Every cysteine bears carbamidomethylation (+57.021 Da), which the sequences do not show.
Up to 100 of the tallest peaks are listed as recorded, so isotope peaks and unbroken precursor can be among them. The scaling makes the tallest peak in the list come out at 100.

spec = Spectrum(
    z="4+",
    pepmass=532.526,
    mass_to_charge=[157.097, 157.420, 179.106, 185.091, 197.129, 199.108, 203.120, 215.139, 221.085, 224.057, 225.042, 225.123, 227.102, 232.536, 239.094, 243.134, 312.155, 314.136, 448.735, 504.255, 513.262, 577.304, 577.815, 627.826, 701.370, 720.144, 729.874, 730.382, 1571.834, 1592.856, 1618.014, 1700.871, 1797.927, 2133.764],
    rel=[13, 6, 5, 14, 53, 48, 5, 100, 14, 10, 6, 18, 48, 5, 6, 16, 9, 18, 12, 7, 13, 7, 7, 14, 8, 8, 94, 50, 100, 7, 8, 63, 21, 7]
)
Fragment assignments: 448.735 -> y(7)++, 513.262 -> y(8)++ +E, 577.304 -> y(9)++ +K, 627.826 -> y(10)++ +T, 701.370 -> y(11)++ +F, 729.874 -> y(12)++ +G, 1571.834 -> y(13) +L, 1700.871 -> y(14) +E, 1797.927 -> y(15) +P, 243.134 -> b(2) +EL, 504.255 -> y(8)-H2O++, 225.123 -> b(2)-H2O, 312.155 -> b(3)-H2O, 215.139 -> a(2), 157.097 -> int(SP-CO), 185.091 -> int(SP), 199.108 -> int(PE-CO), 227.102 -> int(PE), 314.136 -> int(SPE), 730.382 -> y(12)++ iso1
Leading candidate: ELSPELGFTKEDRELHAR 99%
Chemical formula: C92H147N27O31
Explained intensity: 82%
Backbone bonds with an ion: 10 of 17
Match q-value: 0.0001
Residues the ladder does not order: E1-L2, D12-R18

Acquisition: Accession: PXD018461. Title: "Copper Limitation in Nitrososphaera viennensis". Species: Nitrososphaera viennensis EN76. Experimental condition: strain: EN76; material: cells; treatment: copper limitation (TETA chelator); time: 13 days; extract: TRIzol protein extract. Digestion was done with trypsin. The peptides were measured on Q Exactive Plus. Fragment peaks have been charge-reduced to 1+ wherever their charge could be determined.